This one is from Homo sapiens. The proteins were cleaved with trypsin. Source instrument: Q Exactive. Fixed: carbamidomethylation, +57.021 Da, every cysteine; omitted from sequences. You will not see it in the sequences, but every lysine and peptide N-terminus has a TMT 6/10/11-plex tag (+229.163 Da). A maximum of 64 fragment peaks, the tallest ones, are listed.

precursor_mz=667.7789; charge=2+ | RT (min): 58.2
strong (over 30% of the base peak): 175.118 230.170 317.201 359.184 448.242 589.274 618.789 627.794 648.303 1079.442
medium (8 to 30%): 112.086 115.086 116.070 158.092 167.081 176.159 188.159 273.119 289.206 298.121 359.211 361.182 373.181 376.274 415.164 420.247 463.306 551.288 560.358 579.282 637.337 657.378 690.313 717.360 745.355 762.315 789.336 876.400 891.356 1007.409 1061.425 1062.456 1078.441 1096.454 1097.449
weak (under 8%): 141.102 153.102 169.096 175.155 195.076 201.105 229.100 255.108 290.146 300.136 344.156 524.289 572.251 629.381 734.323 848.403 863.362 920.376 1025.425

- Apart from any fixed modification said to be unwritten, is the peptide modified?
  Reportable modification: yes; phosphorylation on S4.

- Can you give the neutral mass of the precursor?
  1333.543 Da, from (m/z − 1.00728) × 2.

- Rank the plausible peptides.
  SMMS(+79.97)PMADR [99%]

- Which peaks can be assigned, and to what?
  112.09: imm(R-NH3), 158.09: y1-NH3, 175.12: y1, 201.11: int PM-CO, 229.10: int PM, 230.17: whole tag, 273.12: y2-NH3, 289.21: a1, 290.15: y2, 300.14: int PMA, 317.20: b1, 344.16: y3-NH3, 361.18: y3, 415.16: int PMAD, 420.25: a2, 448.24: b2, 551.29: a3, 572.25: y5-NH3, 579.28: b3, 589.27: y5, 618.79: precursor-H3PO4++, 648.30: b4-H3PO4, 745.36: b5-H3PO4, 789.34: y7-H3PO4, 876.40: b6-H3PO4, 920.38: y8-H3PO4, 1062.46: b8-H3PO4

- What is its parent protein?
  Protein SON (SON, P18583), residues 1073 to 1081.